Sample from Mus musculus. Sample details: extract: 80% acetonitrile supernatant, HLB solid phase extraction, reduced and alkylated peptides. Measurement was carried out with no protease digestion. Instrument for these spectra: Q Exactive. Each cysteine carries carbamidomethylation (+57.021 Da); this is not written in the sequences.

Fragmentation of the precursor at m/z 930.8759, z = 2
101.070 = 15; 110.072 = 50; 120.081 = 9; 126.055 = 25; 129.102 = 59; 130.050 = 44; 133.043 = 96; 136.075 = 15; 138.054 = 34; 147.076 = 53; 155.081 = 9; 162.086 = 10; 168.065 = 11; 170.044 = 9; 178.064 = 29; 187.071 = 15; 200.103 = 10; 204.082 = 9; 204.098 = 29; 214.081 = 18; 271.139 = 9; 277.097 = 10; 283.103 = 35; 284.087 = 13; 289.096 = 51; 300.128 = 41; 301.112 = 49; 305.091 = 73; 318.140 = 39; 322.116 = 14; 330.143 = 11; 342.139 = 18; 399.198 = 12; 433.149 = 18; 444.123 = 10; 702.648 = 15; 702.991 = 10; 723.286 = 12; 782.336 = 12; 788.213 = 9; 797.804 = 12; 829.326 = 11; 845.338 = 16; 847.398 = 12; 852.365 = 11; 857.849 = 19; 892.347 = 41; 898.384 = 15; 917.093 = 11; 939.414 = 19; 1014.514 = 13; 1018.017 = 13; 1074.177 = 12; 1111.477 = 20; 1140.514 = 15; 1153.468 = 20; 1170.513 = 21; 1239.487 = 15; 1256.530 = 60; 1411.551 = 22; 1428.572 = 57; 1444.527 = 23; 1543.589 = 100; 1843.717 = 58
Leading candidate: SGCQGDSGGPLHCMVNGQ, 99%
Modifications: only the fixed ones | Matched intensity: 55% | Cleavages seen: 9 of 17 | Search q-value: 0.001 | Organism: Mus musculus | Residues the ladder does not order: S1-C3, G5-D6, S7-L11, C13-M14
Peak identities:
  1543.589 b15
  133.043 imm C(cam)
  305.091 b3
  1256.530 y12
  147.076 y1
  289.096 internal CQ
  110.072 imm H
  301.112 y3-NH3
  130.050 y1-NH3
  300.128 y3-H2O
  318.140 y3
  204.098 y2
  1444.527 b14
  1411.551 y14-NH3
  1153.468 b12
  857.849 b17++
  433.149 b4
  845.338 y7
  101.070 imm Q
  187.071 y2-NH3
  399.198 y4-H2O
  829.326 b16++
  277.097 a3
  271.139 internal VNG
  155.081 internal GP